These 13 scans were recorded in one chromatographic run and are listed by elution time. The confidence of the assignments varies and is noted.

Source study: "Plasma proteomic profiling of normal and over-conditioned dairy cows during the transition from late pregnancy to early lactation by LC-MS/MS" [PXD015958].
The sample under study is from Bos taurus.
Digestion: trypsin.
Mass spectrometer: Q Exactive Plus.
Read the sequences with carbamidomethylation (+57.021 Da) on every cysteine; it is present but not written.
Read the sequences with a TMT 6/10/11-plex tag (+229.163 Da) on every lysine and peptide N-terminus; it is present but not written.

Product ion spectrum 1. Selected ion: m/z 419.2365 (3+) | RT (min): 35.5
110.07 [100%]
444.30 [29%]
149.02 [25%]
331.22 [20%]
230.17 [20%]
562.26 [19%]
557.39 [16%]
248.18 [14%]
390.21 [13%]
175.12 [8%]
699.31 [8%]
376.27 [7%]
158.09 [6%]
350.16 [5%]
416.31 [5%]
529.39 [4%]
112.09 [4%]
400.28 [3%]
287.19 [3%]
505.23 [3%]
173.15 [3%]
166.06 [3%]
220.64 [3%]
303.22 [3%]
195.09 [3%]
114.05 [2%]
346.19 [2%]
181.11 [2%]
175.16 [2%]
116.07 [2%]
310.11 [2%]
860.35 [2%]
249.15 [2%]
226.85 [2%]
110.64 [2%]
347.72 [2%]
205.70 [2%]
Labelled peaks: y1 175.12; b1 331.22; b2 444.30; b3 557.39; y1-NH3 158.09; a1 303.22; a2 416.31; a3 529.39; immonium R-NH3 112.09; tag ion 230.17
Sequence: TLIYGDTSR isolated at M+1 (prob. 95%)
Chemical formula: C52[13C]4H92N13[15N]O18; Measured neutral mass: 1254.688 Da (M+1 peak)

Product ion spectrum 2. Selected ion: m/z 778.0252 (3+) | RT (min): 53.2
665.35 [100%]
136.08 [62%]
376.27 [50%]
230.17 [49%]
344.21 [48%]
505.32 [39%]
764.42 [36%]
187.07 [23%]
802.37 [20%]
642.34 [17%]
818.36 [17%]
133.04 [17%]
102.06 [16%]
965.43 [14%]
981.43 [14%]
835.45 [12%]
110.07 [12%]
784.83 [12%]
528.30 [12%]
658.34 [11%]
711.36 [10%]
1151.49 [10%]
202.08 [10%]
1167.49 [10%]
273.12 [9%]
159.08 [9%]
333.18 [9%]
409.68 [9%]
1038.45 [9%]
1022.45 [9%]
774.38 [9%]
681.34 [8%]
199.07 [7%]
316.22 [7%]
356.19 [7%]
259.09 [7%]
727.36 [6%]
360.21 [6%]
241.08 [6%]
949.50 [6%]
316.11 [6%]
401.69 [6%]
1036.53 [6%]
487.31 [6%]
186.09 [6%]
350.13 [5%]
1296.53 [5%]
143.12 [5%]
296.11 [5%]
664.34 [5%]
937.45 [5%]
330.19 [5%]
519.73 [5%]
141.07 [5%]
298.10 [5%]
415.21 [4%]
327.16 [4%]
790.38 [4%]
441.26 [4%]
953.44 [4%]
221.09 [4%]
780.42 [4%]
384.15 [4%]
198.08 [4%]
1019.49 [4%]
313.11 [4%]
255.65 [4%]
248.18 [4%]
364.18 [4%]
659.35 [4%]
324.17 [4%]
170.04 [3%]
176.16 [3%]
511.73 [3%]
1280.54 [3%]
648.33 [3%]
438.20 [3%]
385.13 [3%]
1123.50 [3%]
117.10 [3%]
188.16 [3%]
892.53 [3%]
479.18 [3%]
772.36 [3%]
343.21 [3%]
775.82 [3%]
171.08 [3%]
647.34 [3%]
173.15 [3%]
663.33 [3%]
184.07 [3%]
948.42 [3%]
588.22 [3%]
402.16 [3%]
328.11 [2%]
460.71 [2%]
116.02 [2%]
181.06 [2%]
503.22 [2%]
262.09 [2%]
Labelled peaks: nothing assigned
Sequence: no reliable match
Measured neutral mass: 2331.054 Da

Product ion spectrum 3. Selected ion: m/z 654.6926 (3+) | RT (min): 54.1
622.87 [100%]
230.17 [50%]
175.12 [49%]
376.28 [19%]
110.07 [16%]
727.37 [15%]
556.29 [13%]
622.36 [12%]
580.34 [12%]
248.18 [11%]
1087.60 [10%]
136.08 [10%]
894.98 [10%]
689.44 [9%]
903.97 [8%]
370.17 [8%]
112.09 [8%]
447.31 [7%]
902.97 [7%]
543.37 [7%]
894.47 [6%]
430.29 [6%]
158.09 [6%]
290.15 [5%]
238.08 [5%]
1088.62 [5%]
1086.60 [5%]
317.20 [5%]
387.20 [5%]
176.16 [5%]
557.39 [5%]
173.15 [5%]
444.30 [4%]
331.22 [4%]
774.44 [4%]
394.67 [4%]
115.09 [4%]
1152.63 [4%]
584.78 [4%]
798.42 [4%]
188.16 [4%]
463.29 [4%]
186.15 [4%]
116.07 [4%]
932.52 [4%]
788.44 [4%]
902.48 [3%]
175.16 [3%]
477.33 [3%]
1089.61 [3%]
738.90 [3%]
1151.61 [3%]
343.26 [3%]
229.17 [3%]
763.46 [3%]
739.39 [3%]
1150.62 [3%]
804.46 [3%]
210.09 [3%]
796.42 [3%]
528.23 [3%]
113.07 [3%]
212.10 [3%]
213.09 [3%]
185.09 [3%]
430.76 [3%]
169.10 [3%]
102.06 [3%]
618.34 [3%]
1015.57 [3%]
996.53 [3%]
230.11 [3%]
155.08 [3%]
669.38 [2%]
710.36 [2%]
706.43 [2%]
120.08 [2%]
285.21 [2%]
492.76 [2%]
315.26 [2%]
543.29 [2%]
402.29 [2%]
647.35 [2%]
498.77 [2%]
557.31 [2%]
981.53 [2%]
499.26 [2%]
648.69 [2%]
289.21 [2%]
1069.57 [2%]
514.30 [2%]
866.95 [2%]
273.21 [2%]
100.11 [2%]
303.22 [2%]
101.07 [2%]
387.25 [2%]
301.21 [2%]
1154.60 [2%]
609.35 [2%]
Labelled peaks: y1 175.12; y2 290.15; y3 387.20; y5 543.29; y7 727.37; y9²⁺ 499.26; y13²⁺ 710.36; b1 331.22; b2 444.30; b3 543.37; b4 706.43; b5 763.46; b9²⁺ 618.34; b12²⁺ 738.90; b13²⁺ 788.44; b15²⁺ 894.47; y1-NH3 158.09; y3-NH3 370.17; b9-H2O²⁺ 609.35; a1 303.22; precursor-H2O³⁺ 648.69; precursor²⁺ 981.53; immonium R-NH3 112.09; immonium Y 136.08; tag ion 230.17; b15²⁺ 13C 894.98
Sequence: TIVYGTTNRPSGVPDR (prob. 75%)
Measured neutral mass: 1961.056 Da

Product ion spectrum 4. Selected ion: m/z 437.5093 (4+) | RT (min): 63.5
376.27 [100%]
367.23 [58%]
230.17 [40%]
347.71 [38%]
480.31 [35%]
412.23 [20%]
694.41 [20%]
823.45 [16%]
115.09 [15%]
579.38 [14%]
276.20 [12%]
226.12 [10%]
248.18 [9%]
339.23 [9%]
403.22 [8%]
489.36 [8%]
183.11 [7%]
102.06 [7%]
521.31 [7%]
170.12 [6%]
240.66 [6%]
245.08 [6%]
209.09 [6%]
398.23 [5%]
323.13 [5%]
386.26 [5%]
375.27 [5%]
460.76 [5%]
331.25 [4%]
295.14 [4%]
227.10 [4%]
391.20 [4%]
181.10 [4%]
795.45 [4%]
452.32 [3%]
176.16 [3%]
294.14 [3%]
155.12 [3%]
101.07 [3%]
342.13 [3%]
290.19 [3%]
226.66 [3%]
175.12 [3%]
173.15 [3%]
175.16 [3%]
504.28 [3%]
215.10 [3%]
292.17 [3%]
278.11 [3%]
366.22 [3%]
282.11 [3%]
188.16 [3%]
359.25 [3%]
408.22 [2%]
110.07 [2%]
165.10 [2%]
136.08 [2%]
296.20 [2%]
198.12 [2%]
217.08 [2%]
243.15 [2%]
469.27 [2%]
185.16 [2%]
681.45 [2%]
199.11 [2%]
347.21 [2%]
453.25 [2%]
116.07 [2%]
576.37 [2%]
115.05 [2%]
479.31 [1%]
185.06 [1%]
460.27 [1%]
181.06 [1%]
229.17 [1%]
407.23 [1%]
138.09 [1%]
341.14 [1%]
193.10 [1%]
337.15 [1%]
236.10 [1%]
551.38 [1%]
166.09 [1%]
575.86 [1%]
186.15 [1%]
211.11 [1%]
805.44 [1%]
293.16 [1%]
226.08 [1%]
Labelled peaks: y1 376.27; y2 489.36; b1 367.23; b2 480.31; b2²⁺ 240.66; b3 579.38; b3²⁺ 290.19; b4 694.41; b4²⁺ 347.71; b5 823.45; b5²⁺ 412.23; b6²⁺ 460.76; y1-NH3 359.25; y4-H2O 681.45; b5-H2O 805.44; b5-H2O²⁺ 403.22; a1 339.23; a2 452.32; a3 551.38; a5 795.45; internal N(-nh3)L-CO 183.11; internal PQ-CO 198.12; internal EP-CO 199.11; internal EP-H2O 209.09; internal N(-nh3)L 211.11; internal VD 215.10; internal DE-CO 217.08; internal QN(-nh3) 226.08; internal PQ 226.12; internal EP 227.10; internal DE 245.08; internal PQN(-nh3) 323.13; internal DEP 342.13; immonium Q 101.07; immonium E 102.06; immonium H 110.07; tag ion 230.17
Sequence: HLVDEPQN(-nh3)LIK (prob. 55%) or HLVDEPQ(-nh3)NLIK (prob. 15%)
Same sequence; the site is what is uncertain.
Measured neutral mass: 1746.008 Da

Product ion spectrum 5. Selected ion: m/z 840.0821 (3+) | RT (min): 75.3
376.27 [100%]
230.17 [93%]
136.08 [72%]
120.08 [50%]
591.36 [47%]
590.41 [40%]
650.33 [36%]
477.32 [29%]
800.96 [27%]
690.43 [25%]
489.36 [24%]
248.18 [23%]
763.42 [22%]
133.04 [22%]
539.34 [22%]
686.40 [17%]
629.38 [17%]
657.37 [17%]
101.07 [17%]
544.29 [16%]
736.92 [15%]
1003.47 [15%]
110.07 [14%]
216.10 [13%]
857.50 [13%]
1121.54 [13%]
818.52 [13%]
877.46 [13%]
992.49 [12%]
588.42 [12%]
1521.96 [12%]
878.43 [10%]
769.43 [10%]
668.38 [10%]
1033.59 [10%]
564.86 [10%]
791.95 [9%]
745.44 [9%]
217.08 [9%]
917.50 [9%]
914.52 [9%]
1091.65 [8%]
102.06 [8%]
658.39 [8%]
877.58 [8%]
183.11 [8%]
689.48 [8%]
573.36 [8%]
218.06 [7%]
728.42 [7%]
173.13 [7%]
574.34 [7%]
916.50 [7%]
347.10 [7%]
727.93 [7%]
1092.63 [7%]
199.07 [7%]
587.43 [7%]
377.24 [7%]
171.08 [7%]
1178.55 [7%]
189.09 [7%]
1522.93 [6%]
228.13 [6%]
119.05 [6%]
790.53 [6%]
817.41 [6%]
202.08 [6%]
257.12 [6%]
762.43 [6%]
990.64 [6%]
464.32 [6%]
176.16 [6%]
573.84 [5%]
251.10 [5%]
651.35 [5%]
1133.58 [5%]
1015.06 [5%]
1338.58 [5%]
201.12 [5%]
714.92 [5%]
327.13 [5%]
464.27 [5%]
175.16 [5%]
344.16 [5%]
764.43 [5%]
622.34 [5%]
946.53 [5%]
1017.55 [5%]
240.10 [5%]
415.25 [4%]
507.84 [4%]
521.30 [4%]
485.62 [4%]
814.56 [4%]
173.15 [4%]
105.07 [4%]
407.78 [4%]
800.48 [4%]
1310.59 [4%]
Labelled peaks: y1 376.27; y2 477.32; y3 591.36; y4 690.43; y7 1033.59; b1 377.24; b2 464.27; b3 521.30; b4 650.33; b5 763.42; b6 877.46; b7 992.49; b8 1121.54; b9 1178.55; b10 1338.58; y3-H2O 573.36; y3-NH3 574.34; y5-H2O 800.48; a4 622.34; a10 1310.59; internal SQQ 344.16; internal EGC 347.10; immonium Q 101.07; immonium E 102.06; immonium F 120.08; immonium C(cam) 133.04; tag ion 230.17
Sequence: FSGELNN(deam)EGCFSQQVNTK (prob. 90%) or FSGELN(deam)NEGCFSQQVNTK (prob. 5%)
Same sequence; the site is what is uncertain.
Chemical formula: C102[13C]8H170N26[15N]2O37S; Protein: Alpha-2-macroglobulin (A2M, Q7SIH1); Measured neutral mass: 2517.224 Da

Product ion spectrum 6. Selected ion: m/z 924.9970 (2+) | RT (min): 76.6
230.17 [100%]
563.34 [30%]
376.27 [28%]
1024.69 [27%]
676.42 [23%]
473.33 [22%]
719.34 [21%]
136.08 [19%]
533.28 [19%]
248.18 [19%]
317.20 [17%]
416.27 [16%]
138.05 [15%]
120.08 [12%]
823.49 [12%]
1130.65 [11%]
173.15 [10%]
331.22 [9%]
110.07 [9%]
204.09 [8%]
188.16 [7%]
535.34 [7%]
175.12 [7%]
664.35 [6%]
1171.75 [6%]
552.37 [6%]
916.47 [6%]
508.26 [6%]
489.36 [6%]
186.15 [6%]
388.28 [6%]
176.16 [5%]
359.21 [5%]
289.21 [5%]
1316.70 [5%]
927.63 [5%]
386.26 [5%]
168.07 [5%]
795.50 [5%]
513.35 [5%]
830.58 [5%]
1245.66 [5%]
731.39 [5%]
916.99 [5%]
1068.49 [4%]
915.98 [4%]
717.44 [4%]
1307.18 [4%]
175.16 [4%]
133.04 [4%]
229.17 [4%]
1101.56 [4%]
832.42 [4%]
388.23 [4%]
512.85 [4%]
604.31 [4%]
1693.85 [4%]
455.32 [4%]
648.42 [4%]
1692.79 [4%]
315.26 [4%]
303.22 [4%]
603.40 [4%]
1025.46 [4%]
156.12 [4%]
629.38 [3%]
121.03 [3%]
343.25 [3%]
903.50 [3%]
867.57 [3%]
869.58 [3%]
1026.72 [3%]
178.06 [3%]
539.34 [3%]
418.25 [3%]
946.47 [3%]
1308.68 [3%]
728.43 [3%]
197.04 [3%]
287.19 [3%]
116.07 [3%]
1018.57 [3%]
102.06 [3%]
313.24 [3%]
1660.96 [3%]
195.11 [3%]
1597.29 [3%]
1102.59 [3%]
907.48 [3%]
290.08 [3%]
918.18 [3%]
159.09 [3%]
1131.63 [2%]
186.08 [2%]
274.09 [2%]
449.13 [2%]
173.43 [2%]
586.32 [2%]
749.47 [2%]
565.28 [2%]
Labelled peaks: y1 376.27; y2 489.36; y3 603.40; y4 717.44; y7 1130.65; b1 331.22; b2 418.25; b3 533.28; b4 604.31; b5 719.34; b6 832.42; b7 946.47; a1 303.22; precursor-H2O²⁺ 915.98; precursor-NH3²⁺ 916.47; immonium W 159.09; tag ion 230.17
Sequence: TSDAN(deam)INWNNLK (prob. 99%)
Chemical formula: C75[13C]8H131N19[15N]2O26; Protein: Serotransferrin (TF, Q29443); Measured neutral mass: 1847.979 Da

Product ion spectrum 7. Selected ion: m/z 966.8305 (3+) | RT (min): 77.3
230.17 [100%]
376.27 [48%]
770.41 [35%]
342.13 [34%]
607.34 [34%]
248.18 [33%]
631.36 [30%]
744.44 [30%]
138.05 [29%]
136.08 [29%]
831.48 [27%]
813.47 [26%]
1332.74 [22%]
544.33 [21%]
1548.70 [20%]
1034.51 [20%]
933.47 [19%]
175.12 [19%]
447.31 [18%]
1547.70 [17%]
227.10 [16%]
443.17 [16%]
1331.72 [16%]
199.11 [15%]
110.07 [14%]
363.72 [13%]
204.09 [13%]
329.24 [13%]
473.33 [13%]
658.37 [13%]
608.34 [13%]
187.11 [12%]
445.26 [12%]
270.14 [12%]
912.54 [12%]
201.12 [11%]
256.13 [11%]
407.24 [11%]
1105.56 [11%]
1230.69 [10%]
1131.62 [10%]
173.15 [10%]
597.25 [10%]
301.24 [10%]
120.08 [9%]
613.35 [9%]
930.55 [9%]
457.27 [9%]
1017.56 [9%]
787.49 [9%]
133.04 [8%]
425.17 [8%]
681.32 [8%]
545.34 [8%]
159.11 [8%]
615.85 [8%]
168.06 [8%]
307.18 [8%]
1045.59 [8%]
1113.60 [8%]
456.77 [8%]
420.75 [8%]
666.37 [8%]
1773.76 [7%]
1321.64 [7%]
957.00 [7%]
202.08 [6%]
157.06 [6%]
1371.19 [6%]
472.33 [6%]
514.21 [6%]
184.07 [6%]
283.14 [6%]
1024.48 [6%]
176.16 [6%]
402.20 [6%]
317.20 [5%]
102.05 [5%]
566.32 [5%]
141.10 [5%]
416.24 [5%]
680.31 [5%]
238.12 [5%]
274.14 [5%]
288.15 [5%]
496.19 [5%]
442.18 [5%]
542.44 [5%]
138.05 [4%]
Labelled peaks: y1 376.27; y2 447.31; y3 607.34; y4 770.41; y5 933.47; y6 1034.51; y7 1105.56; b1 317.20; b2 445.26; b3 544.33; b4 631.36; b5 744.44; b6 831.48; y16-H2O²⁺ 1024.48; b4-H2O 613.35; b6-H2O 813.47; internal TAT-H2O 256.13; internal SLS-H2O 270.14; internal TAT 274.14; internal SLS 288.15; internal SLNS 402.20; immonium E 102.05; immonium C(cam) 133.04; immonium Y 136.08; tag ion 230.17
Sequence: SQVSLSLNSVTTEDTATYYCAK isolated at M+2 (prob. 90%)
Chemical formula: C119[13C]8H204N28[15N]2O44S; Measured neutral mass: 2897.470 Da (M+2 peak)

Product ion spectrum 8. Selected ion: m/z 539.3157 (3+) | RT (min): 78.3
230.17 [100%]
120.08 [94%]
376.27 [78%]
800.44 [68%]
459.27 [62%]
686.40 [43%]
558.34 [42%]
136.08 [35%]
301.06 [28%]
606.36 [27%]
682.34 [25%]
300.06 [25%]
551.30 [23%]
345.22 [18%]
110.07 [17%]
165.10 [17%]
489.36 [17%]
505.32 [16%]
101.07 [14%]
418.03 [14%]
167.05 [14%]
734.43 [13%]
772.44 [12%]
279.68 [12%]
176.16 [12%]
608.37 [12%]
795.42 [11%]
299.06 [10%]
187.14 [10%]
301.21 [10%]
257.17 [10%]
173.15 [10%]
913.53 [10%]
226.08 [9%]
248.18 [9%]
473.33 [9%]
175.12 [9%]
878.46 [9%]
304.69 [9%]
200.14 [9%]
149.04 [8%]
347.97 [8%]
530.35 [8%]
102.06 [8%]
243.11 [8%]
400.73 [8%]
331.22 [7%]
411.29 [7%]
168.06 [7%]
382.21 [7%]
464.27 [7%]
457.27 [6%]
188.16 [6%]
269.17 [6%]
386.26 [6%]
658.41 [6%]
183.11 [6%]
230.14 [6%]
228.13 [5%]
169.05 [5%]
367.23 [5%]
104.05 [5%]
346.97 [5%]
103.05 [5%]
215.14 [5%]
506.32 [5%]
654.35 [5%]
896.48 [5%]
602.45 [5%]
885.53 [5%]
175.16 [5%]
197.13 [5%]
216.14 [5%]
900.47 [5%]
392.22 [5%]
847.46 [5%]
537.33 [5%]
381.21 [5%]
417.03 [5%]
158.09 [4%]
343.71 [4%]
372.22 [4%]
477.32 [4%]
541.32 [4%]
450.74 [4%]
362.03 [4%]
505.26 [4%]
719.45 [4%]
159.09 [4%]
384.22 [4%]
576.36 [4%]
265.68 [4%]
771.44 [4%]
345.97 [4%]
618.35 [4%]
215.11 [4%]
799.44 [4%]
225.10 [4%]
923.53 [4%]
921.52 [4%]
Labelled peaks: y1 376.27; y2 505.32; y3 606.36; y4 719.45; b1 301.21; b2 464.27; b3 551.30; b4 682.34; b5 795.42; b6 896.48; b6-H2O 878.46; a4 654.35; immonium E 102.06; immonium M 104.05; immonium Y 136.08; tag ion 230.17
Sequence: AYSMLTITEK isolated at M+1 (prob. 90%)
Chemical formula: C67[13C]8H125N13[15N]2O21S; Measured neutral mass: 1614.925 Da (M+1 peak)

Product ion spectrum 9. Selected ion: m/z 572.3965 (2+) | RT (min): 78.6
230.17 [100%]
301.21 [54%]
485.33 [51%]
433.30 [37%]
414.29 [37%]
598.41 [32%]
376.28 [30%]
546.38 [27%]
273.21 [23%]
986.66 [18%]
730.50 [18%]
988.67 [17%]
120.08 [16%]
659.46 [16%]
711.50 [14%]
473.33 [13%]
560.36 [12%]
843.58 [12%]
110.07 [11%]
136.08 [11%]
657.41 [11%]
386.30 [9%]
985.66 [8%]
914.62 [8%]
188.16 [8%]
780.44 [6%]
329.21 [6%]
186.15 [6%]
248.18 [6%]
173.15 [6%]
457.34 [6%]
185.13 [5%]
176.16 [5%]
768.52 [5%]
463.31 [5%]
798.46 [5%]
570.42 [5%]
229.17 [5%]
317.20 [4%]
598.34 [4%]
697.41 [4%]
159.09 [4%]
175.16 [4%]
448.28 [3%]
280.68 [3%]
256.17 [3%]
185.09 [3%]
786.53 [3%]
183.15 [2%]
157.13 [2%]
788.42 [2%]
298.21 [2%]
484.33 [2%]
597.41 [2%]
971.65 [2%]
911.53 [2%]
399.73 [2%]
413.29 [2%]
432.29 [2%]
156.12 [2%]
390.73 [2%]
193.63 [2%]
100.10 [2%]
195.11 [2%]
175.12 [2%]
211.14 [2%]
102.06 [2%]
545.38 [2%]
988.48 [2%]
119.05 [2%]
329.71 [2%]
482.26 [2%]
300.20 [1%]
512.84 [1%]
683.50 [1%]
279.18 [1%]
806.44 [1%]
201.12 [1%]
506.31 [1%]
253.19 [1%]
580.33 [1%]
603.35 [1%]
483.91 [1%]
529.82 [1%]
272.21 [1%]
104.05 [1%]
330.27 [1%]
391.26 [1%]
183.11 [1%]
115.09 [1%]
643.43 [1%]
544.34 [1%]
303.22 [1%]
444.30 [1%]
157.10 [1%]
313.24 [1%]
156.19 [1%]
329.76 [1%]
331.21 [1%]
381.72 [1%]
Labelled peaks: y1 376.28; y2 433.30; y3 546.38; y4 659.46; y5 730.50; y6 843.58; b1 301.21; b2 414.29; b3 485.33; b4 598.41; b5 711.50; b6 768.52; a1 273.21; a2 386.30; a3 457.34; a4 570.42; a5 683.50; internal LA-CO 157.13; internal LA 185.13; internal LAL 298.21; tag ion 230.17
Sequence: ALALLGK (prob. 99%)
Chemical formula: C48[13C]8H100N10[15N]2O12; Measured neutral mass: 1142.778 Da

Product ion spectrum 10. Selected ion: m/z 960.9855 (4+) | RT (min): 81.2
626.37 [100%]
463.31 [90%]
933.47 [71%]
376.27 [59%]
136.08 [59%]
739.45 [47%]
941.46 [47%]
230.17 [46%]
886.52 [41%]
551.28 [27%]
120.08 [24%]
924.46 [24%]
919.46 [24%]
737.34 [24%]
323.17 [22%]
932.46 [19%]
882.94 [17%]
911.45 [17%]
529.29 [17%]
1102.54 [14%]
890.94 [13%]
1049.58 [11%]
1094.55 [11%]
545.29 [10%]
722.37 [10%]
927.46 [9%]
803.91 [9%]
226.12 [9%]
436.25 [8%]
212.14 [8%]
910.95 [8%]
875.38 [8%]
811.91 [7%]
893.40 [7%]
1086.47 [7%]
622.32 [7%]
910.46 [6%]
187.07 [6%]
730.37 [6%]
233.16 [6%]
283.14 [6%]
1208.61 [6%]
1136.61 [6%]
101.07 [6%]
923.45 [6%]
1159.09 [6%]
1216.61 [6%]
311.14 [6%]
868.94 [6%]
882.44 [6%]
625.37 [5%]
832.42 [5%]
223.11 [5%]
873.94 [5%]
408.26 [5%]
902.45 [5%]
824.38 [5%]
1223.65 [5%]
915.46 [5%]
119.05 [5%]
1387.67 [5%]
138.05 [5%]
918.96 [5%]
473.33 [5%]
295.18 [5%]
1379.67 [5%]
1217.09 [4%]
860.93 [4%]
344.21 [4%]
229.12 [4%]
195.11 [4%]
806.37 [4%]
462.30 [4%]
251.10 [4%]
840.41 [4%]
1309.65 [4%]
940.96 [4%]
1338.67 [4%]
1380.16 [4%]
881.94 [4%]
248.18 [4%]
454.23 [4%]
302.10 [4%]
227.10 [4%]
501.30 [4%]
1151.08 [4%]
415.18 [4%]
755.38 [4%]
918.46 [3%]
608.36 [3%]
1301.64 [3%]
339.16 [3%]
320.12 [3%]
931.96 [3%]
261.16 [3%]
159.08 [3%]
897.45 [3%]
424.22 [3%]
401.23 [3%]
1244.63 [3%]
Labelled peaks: y1 376.27; y2 463.31; y3 626.37; y4 739.45; y5 886.52; y6 1049.58; y7 1136.61; y8 1223.65; y9 1338.67; y14²⁺ 931.96; b1 344.21; b2 401.23; b3 529.29; b5 755.38; b9²⁺ 722.37; b10²⁺ 803.91; b11²⁺ 832.42; b12²⁺ 882.94; b13²⁺ 933.47; b16²⁺ 1102.54; b17²⁺ 1159.09; b18²⁺ 1216.61; b20²⁺ 1309.65; y3-H2O 608.36; y14-NH3²⁺ 923.45; b12-H2O²⁺ 873.94; b13-H2O²⁺ 924.46; b22-H2O²⁺ 1387.67; a3 501.30; internal GT 159.08; internal DA 187.07; internal SY-CO 223.11; internal QP 226.12; internal PE 227.10; internal LD 229.12; internal FL-CO 233.16; internal SY 251.10; internal FL 261.16; internal YF-CO 283.14; internal DAD 302.10; internal YF 311.14; internal P(ox)PQ 339.16; internal LDAD 415.18; internal YFL 424.22; internal PQLD 454.23; internal PESEDK 915.46; immonium Q 101.07; immonium F 120.08; immonium Y 136.08; tag ion 230.17
Sequence: NGQPESEDKYGTTP(ox)PQLDADSSYFLYSK (prob. 45%) or NGQPESEDKYGTTPP(ox)QLDADSSYFLYSK (prob. 25%)
Same sequence; the site is what is uncertain.
Measured neutral mass: 3839.913 Da

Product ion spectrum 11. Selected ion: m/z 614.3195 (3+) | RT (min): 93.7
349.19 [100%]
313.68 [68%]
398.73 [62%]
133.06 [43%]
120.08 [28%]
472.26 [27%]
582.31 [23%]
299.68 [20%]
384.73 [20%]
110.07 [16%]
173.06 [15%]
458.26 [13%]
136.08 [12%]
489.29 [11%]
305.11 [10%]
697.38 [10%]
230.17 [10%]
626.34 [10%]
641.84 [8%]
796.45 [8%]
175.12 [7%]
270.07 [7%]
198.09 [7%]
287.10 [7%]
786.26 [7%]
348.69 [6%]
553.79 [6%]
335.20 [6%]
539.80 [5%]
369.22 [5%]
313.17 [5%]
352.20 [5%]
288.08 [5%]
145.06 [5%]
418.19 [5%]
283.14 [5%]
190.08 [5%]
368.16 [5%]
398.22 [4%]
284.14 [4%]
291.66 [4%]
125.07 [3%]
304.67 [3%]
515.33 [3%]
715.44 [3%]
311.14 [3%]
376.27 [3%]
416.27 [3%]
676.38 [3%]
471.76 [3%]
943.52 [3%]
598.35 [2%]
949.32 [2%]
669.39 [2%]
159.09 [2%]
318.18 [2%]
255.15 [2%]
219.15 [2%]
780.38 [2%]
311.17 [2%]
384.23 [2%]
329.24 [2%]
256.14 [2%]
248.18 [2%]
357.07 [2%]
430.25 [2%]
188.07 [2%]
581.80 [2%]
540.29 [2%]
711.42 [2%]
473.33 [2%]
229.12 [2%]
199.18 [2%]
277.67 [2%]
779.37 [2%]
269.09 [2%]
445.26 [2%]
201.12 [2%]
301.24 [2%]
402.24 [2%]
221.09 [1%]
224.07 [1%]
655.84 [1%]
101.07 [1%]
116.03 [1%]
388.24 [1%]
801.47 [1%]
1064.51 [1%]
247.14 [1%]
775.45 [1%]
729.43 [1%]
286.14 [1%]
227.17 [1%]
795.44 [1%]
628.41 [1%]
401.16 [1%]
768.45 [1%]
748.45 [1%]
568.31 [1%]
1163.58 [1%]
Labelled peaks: y1 133.06; y2 190.08; y3 305.11; y4 418.19; b2 388.24; b3 489.29; b4 626.34; b4²⁺ 313.68; b5 697.38; b5²⁺ 349.19; b6 796.45; b6²⁺ 398.73; b7 943.52; b7²⁺ 472.26; b8²⁺ 553.79; b9²⁺ 582.31; b10²⁺ 655.84; y1-NH3 116.03; y2-NH3 173.06; y3-H2O 287.10; y3-NH3 288.08; y4-NH3 401.16; b4-H2O²⁺ 304.67; a4 598.35; a5 669.39; a6 768.45; internal LL-CO 199.18; internal LN(deam)-CO 201.12; internal VF-CO 219.15; internal YG 221.09; internal LL 227.17; internal LN(deam) 229.12; internal VF 247.14; internal FY-CO 283.14; internal LN(deam)G 286.14; internal FY 311.14; internal AVF 318.18; internal FYG 368.16; immonium H 110.07; immonium F 120.08; immonium Y 136.08; tag ion 230.17
Sequence: GTTHAVFYGFLLN(deam)GN (prob. 90%)
Chemical formula: C83[13C]4H126N19[15N]O24; Measured neutral mass: 1839.937 Da

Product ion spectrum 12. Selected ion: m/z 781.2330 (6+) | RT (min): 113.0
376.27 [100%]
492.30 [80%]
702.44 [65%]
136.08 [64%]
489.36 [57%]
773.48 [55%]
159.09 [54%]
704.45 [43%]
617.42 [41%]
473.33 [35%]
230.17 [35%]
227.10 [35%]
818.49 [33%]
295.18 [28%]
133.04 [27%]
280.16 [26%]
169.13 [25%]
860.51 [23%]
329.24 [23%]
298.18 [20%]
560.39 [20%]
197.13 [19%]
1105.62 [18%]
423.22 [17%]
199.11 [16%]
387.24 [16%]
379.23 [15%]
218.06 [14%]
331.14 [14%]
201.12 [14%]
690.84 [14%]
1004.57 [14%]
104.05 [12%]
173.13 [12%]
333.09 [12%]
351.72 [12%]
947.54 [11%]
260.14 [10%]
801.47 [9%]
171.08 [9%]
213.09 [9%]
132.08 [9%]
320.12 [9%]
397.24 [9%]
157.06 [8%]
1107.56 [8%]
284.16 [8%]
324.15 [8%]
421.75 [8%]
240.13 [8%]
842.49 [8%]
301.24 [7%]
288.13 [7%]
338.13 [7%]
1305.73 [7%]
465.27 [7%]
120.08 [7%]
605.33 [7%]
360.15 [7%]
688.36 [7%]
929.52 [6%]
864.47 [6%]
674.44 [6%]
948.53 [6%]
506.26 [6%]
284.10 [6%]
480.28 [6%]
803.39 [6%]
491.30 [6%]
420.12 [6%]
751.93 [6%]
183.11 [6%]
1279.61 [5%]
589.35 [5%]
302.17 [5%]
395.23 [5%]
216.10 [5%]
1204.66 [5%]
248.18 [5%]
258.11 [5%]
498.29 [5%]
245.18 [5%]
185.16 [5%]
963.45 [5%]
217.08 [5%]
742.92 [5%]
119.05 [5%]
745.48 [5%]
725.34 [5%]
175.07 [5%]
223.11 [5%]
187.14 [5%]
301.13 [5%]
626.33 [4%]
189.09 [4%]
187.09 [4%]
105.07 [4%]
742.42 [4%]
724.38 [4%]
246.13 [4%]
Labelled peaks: nothing assigned
Sequence: unidentified
Measured neutral mass: 4681.354 Da

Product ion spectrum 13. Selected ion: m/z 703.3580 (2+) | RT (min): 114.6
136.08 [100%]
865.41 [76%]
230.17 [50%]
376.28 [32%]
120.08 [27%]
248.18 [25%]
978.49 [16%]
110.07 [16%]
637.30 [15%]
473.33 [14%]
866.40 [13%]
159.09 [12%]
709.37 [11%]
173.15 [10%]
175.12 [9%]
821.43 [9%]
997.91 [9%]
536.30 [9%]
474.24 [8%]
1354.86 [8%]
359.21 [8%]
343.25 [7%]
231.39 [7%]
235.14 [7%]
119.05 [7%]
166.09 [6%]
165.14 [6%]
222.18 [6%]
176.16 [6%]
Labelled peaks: y1 166.09; b1 359.21; b2 474.24; b3 637.30; b5 865.41; b6 978.49; immonium F 120.08; immonium Y 136.08; tag ion 230.17
Sequence: EDYLDIYVF (prob. 99%)
Chemical formula: C65[13C]4H97N10[15N]O20; Protein: Complement factor B (CFB, P81187); Measured neutral mass: 1404.701 Da